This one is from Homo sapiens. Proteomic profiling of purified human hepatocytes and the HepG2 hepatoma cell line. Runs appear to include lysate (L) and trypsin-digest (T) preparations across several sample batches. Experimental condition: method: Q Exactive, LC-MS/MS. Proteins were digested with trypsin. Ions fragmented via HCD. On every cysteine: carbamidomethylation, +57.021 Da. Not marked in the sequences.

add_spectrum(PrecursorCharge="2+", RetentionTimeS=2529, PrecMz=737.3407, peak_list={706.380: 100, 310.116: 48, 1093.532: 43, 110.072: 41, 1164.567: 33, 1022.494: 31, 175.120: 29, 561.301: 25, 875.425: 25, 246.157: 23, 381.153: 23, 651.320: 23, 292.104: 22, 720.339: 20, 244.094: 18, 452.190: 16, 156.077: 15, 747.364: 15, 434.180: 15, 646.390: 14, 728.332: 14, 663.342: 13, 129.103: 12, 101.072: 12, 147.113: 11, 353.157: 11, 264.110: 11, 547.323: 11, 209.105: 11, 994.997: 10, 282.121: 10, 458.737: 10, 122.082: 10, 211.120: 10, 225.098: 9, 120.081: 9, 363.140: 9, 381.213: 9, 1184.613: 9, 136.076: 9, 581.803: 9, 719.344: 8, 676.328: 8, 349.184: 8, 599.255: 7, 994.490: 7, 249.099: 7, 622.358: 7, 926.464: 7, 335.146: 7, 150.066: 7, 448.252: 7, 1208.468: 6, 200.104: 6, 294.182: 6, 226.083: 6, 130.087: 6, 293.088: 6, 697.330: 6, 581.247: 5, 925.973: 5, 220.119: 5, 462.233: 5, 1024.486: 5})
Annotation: y1 +R = 175.120 | y2 +A = 246.157 | y4 +SE = 462.233 | y5 +V = 561.301 | y6 +D = 676.328 | y7 +A = 747.364 | y8 +Q = 875.425 | y9 +F = 1022.494 | y10 +A = 1093.532 | y11 +A = 1164.567 | y12^2 +H = 651.320 | b3 +GN[Deamidated]H = 310.116 | b4 +A = 381.153 | b5 +A = 452.190 | b6 +F = 599.255 | b3-18 = 292.104 | b3-17 = 293.088 | b4-18 = 363.140 | b5-18 = 434.180 | b6-18 = 581.247 | a3 = 282.121 | a4 = 353.157 | parent-18^2 = 728.332 | int. QA = 200.104 | int. HA = 209.105 | immonium Q = 101.072 | immonium H = 110.072 | immonium F = 120.081
Leading candidate: GN[Deamidated]HAAFQADVSEAR
Confidence: 99%
Mods: deamidation on N2; Calculated monoisotopic mass: 1472.6644 Da; Precursor error: +1.6 ppm; Bonds covered: 11 of 13; Source protein: (3R)-3-hydroxyacyl-CoA dehydrogenase (HSD17B8, Q92506); Protein's organism: Homo sapiens; Observed mass: 1472.667 Da; Order not fixed by the main ion series: G1-N2, S11-E12